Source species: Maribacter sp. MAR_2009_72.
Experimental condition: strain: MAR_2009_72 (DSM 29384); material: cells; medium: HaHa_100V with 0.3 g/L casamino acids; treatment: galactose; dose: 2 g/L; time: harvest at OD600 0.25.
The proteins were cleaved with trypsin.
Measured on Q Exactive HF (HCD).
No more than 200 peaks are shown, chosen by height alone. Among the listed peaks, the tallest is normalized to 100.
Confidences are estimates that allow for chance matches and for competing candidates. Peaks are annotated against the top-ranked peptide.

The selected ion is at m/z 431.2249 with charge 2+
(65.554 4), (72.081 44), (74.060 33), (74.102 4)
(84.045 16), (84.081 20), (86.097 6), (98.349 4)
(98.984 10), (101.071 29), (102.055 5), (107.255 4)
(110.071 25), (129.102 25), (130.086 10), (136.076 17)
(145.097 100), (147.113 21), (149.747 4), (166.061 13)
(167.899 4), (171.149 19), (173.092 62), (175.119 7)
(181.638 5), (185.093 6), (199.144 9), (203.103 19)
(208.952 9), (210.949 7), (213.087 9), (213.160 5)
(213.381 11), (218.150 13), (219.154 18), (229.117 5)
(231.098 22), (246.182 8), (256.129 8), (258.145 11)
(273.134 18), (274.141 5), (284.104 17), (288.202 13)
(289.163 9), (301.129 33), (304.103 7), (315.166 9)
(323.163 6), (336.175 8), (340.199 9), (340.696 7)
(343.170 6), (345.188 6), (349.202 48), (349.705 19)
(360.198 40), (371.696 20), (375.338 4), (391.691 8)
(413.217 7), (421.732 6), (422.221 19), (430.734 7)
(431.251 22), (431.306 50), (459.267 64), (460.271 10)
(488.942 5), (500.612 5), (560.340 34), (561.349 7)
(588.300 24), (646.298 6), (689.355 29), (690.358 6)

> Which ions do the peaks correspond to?
y1 +R at 175.119 | y2 +N at 289.163 | y3 +A at 360.198 | y4 +V at 459.267 | y5 +E at 588.300 | y6 +T at 689.355 | y6(2+) at 345.188 | b2 +TA at 173.092 | b3 +T at 274.141 | y3-17 at 343.170 | y6-18(2+) at 336.175 | y7-18(2+) at 371.696 | b3-18 at 256.129 | a1 at 74.060 | a2 at 145.097 | precursor-18(2+) at 422.221 | TE-28 internal at 203.103 | TE-18 internal at 213.087 | EV internal at 229.117 | TE internal at 231.098 | V immonium at 72.081 | E-18 immonium at 84.045 | E immonium at 102.055 | y4 M+1 at 460.271 | y6 M+1 at 690.358

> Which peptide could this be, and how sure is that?
TATEVANR
Match confidence: 0.99

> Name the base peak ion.
At m/z 145.097 the ion is a2, which denotes the first 2 residues (TA), charge 1+, minus CO.

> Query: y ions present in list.
y1, y2, y3, y4, y5 and y6.